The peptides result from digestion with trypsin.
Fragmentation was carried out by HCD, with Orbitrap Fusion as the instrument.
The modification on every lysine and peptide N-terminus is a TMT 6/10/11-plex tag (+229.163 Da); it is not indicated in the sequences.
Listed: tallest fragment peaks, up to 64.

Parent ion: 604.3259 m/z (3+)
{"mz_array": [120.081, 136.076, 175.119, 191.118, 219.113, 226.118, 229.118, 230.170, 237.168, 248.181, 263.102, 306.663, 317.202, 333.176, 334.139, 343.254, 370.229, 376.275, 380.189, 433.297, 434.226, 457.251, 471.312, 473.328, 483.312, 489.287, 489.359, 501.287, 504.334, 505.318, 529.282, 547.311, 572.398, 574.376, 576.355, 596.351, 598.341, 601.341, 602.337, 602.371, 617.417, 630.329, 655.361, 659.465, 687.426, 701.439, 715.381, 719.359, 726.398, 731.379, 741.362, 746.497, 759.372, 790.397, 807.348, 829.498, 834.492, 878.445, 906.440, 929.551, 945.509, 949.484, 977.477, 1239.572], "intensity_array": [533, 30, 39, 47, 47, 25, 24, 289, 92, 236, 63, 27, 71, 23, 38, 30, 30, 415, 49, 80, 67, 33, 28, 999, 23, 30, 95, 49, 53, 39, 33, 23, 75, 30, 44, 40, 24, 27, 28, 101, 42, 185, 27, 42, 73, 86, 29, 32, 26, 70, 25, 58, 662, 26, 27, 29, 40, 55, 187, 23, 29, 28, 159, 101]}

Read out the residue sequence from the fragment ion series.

From precursor m/z 604.3259 and charge 3+, the neutral mass comes to 1809.956 Da.

The y series goes from the C-terminus, and its starting value is water plus a proton (19.018):
y1 376.275: +357.257 = K(+229.16)
y2 473.328: +97.053 = P
y3 572.398: +99.070 = V
y4 687.426: +115.028 = D
y5 834.492: +147.066 = F
The whole peptide (MH+) lies 976.47 above the last y ion, matching a gap of unknown composition

With a proton (1.007) as the starting point, the b ladder from the N-terminus reads:
b1 317.202: +316.195 = S with the terminal +229.16
b3 501.287: +184.085 = possibly P + S (order not shown)
b4 630.329: +129.042 = E
b5 759.372: +129.043 = E
b6 906.440: +147.068 = F
b7 977.477: +71.037 = A
b9 1239.572: +262.095 = possibly D + F, or M + M (order not shown)
Gap between the last b ion and the whole peptide (MH+, less water): 553.38 = a gap of unknown composition

Together the steps give S<184.085>EEFAFDVPK, with each open stretch written as its mass.

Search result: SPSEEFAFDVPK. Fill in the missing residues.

184.085 = PS (calculated 184.085)
Calculated mass 1809.955 Da; observed 1809.956 Da.

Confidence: high
What each peak is: 120.08 = F immonium | 191.12 = internal-FA-28 | 219.11 = internal-FA | 230.17 = cleaved tag | 237.17 = y2^2 | 263.10 = internal-FD | 317.20 = b1 | 334.14 = internal-AFD | 376.28 = y1 | 473.33 = y2 | 501.29 = b3 | 572.40 = y3 | 602.34 = a4 | 630.33 = b4 | 687.43 = y4 | 731.38 = a5 | 741.36 = b5-18 | 759.37 = b5 | 834.49 = y5 | 878.45 = a6 | 906.44 = b6 | 949.48 = a7 | 977.48 = b7 | 1239.57 = b9